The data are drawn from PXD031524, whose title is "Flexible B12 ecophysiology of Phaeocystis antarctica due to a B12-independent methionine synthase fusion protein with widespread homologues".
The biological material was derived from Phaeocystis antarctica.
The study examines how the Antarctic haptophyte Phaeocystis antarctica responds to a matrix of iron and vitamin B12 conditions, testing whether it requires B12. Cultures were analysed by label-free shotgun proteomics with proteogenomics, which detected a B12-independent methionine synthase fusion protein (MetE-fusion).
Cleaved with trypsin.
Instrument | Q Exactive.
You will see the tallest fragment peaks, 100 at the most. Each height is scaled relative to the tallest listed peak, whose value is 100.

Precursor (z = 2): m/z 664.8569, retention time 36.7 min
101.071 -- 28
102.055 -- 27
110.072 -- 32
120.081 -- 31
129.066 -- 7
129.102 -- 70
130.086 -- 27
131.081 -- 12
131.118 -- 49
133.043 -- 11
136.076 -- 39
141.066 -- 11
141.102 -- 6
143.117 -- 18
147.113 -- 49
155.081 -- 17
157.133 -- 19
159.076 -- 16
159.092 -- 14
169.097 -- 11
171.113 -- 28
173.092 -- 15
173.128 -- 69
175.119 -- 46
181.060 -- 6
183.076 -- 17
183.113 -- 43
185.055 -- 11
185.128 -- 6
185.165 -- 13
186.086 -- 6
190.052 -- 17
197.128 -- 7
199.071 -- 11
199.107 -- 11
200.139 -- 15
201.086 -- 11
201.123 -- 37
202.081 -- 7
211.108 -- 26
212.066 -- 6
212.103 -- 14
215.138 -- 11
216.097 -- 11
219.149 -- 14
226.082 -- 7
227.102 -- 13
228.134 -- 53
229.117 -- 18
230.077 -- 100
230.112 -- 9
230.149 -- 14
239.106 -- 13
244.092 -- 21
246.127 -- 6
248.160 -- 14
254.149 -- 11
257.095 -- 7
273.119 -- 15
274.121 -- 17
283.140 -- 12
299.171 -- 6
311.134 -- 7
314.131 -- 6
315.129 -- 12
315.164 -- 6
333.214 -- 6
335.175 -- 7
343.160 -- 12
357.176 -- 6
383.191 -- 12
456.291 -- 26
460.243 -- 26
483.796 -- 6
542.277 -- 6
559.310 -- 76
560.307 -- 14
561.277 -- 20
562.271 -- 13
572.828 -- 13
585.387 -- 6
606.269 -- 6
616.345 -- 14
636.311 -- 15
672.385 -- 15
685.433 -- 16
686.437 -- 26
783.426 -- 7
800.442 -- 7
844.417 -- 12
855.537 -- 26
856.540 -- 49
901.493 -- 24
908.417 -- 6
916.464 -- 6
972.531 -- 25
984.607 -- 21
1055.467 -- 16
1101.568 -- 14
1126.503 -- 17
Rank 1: LNEATQLPESVK
Conf.: 99%
Molecular formula: C57H97N15O21 | Calculated monoisotopic mass: 1327.6983 Da | Intensity explained: 25% | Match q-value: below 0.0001
Annotation: 101.071 (immonium Q) | 102.055 (immonium E) | 129.102 (y1-18) | 130.086 (y1-17) | 147.113 (y1) | 200.139 (a2) | 211.108 (b2-17) | 228.134 (b2) | 333.214 (y3) | 357.176 (b3) | 542.277 (y5-17) | 559.310 (y5) | 672.385 (y6) | 783.426 (y7-17) | 800.442 (y7) | 901.493 (y8) | 972.531 (y9) | 1101.568 (y10)